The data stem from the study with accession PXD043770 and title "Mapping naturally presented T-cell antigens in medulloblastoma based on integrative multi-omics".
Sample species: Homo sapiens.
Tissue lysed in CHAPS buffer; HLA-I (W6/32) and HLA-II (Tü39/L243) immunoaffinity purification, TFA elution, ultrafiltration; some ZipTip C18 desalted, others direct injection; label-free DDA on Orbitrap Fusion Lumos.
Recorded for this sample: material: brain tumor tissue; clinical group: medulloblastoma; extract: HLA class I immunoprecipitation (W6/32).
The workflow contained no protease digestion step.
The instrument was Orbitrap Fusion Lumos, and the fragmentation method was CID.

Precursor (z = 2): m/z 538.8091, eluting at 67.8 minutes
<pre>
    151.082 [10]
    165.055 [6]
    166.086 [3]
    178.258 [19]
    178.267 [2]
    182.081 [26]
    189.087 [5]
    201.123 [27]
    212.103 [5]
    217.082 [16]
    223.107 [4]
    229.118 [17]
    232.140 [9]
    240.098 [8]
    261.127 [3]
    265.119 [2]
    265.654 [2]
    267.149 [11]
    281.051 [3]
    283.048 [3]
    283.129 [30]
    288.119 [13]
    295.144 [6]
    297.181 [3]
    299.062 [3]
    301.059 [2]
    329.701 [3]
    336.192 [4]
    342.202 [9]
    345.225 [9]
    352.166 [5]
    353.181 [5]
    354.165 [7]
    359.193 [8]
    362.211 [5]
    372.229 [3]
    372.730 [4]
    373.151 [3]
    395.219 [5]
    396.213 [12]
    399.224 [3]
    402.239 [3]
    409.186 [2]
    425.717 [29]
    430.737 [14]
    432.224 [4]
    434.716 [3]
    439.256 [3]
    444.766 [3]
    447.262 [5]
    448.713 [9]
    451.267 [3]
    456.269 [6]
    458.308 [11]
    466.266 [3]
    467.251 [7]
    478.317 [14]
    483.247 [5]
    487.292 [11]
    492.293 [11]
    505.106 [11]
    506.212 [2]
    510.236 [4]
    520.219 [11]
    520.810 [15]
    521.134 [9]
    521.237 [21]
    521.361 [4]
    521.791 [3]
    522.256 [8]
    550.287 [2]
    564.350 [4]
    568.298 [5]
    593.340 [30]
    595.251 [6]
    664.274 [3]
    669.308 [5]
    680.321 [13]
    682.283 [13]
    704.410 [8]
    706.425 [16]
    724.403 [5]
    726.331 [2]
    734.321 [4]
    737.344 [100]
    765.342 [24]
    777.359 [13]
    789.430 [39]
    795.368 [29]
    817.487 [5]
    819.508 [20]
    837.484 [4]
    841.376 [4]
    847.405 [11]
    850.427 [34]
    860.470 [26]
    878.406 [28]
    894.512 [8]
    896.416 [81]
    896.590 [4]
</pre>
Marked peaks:
- y1 +F, 166.086
- y2 +G, 223.107
- y3 +L, 336.192
- y4 +R, 492.293
- y5 +T, 593.340
- y6 +L, 706.425
- y7 +L, 819.508
- b8++, 456.269
- b2-H2O, 240.098
- b3-H2O, 353.181
- b3-NH3, 354.165
- b4-H2O, 466.266
- b4-NH3, 467.251
- b5-NH3, 568.298
- b6-NH3, 724.403
- b6-H2O++, 362.211
- b7-NH3, 837.484
- b8-NH3, 894.512
- b8-H2O++, 447.262
Likeliest peptide: QELLTRLGF
Certainty: 90%
Other contenders: n/a
Modifications: none | Theoretical neutral mass: 1075.6026 Da | Bond coverage: 7 of 8 | Protein: Protein TANC1 (TANC1, Q9C0D5) | Precursor neutral mass: 1075.604 Da | Order not shown by the fragments: Q1-E2
Likely interfering peptide: FFGGEGSLTY, charge 2, m/z 539.25; its peaks: y1 182.081, y2 283.129, b2 295.144, b3 352.166, y3 396.213, b4 409.186, y4 483.247, b6 595.251, y6 669.308, b7 682.283, y7 726.331, b8 795.368, b9 896.416